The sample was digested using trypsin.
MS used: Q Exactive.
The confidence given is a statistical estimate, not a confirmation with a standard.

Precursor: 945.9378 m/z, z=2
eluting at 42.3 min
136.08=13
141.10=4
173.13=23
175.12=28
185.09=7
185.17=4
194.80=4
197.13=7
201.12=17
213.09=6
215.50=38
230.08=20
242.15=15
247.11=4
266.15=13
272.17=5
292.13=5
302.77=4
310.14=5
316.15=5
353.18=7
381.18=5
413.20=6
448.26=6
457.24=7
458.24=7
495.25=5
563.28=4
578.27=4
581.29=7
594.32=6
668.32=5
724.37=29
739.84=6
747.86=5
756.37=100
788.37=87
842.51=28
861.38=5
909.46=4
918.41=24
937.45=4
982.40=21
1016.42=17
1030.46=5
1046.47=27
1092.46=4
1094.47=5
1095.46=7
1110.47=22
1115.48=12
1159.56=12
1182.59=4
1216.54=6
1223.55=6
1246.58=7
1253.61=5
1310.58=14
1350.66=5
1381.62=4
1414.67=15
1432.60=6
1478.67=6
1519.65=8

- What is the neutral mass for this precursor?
  Subtract 1.00728 from the m/z and multiply the result by 2: 1889.861 Da.

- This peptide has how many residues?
  Length: 17 residues.

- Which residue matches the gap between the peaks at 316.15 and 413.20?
  The gap is 97.05, which matches proline (P), residue mass 97.05.

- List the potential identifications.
  SIDPPASIQGAM(ox)EQQM(ox)R
Confidence: firm, 99%

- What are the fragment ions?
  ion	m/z
y1+	175.12
y4+	578.27
y8+	982.40
y9+	1110.47
y10+	1223.55
y11+	1310.58
y12+	1381.62
y13+	1478.67
y13++	739.84
y14++	788.37
b2+	201.12
b3+	316.15
b4+	413.20
b6+	581.29
b7+	668.32
b9+	909.46
y7-CH4SO+	861.38
y8-CH4SO+	918.41
y9-CH4SO+	1046.47
y9-H2O+	1092.46
y10-CH4SO+	1159.56
y11-CH4SO+	1246.58
y13-CH4SO+	1414.67
y14-CH4SO++	756.37
b6-H2O+	563.28
a2+	173.13
internal PPA	266.15
internal DPP	310.14
internal PPAS	353.18
internal DPPA	381.18
internal PPASIQ	594.32

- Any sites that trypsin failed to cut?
  Missed sites: 0.

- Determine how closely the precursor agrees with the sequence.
  The m/z should be 945.9379 in theory, so the error is -0.1 ppm.

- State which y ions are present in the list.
  y1, y4, y8, y9, y10, y11, y12, y13 and y14.